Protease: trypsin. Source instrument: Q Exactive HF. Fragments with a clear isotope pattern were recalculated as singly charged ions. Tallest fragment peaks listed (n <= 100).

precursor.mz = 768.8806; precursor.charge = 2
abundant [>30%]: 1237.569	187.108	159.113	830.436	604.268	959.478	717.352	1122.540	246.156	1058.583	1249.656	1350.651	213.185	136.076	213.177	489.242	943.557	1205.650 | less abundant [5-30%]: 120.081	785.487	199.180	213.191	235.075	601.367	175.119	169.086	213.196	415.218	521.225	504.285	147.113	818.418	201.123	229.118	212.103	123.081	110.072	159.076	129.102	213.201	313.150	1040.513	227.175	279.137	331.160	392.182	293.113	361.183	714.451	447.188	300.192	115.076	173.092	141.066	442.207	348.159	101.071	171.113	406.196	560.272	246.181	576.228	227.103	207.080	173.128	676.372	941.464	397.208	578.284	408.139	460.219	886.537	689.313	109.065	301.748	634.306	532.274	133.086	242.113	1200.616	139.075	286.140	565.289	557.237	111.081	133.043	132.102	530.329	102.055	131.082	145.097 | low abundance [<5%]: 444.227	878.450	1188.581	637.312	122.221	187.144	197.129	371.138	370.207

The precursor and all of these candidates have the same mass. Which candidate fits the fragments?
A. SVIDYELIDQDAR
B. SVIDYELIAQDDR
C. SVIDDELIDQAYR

A, peptide SVIDYELIDQDAR. For the b and y ions, the match counts are 15 for A, 12 for B and 7 for C.

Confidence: 99%
Assignments:
mz,ion
175.119,y1
246.156,y2
361.183,y3
489.242,y4
604.268,y5
717.352,y6
830.436,y7
959.478,y8
1122.540,y9
1237.569,y10
1350.651,y11
187.108,b2
300.192,b3
415.218,b4
578.284,b5
941.464,y8-H2O
397.208,b4-H2O
560.272,b5-H2O
689.313,b6-H2O
159.113,a2
199.180,int(LI-CO)
201.123,int(ID-CO)
227.175,int(LI)
229.118,int(ID)
293.113,int(YE)
392.182,int(IDY)
406.196,int(YEL)
408.139,int(DYE)
521.225,int(IDYE)
101.071,immonium Q
102.055,immonium E
136.076,immonium Y